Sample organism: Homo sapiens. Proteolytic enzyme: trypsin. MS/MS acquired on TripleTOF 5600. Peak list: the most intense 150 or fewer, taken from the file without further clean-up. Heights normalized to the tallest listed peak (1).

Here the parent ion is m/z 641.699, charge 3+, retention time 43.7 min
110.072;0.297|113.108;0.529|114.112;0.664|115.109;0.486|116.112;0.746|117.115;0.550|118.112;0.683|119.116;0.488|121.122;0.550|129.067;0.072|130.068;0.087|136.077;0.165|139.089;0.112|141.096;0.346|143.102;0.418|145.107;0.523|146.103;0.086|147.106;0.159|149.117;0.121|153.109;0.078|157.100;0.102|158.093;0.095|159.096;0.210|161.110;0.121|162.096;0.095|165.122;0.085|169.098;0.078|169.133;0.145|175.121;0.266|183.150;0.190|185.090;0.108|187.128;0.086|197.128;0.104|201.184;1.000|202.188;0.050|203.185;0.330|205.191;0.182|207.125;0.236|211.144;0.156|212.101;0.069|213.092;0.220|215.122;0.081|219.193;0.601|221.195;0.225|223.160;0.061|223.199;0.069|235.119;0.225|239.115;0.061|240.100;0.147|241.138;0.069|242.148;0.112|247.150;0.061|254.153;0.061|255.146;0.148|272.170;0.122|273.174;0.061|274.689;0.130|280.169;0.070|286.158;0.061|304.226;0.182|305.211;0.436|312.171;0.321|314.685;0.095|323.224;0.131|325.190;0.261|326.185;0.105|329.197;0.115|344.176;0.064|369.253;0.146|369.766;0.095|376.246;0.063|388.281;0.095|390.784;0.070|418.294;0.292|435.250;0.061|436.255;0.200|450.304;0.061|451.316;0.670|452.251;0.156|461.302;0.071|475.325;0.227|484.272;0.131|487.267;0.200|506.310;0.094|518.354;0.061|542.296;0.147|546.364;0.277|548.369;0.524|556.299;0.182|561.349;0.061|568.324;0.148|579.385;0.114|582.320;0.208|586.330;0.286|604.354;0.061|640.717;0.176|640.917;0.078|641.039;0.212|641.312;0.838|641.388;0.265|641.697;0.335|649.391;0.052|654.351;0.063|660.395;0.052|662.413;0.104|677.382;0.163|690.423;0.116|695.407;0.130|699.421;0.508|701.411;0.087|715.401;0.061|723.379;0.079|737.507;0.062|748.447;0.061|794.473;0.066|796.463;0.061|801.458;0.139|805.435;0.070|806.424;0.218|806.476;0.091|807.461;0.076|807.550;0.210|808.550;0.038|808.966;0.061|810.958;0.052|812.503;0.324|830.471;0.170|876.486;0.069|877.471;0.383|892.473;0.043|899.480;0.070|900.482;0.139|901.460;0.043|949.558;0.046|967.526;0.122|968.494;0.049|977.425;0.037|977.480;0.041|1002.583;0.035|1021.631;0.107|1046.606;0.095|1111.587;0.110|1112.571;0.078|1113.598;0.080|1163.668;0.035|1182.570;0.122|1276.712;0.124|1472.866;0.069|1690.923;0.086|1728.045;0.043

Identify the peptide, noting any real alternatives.
[iTRAQ8plex]-LQMEAPHIIVGTPGR (98%)

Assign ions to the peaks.
116.112: reporter ion, 118.112: reporter ion, 114.112: reporter ion, 117.115: reporter ion, 121.122: reporter ion, 113.108: reporter ion, 699.421: y_7, 119.116: reporter ion, 115.109: reporter ion, 305.211: tag ion, 877.471: b_5, 641.697: p(3+), 812.503: y_8, 312.171: y_3-17, 110.072: immonium H, 418.294: b_1, 586.330: y_6, 546.364: b_2, 175.121: y_1, 806.424: b_4, 487.267: y_5, 556.299: b_7(2+), 677.382: b_3, 568.324: y_6-18, 329.197: y_3, 1111.587: b_7, 158.093: y_1-17, 1046.606: y_10, 518.354: a_2, 649.391: a_3, 949.558: y_9

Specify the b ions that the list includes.
b1, b2, b3, b4, b5 and b7.

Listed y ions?
y1, y3, y5, y6, y7, y8, y9 and y10.

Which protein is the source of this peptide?
Eukaryotic initiation factor 4A-I (EIF4A1, P60842), residues 147 to 161.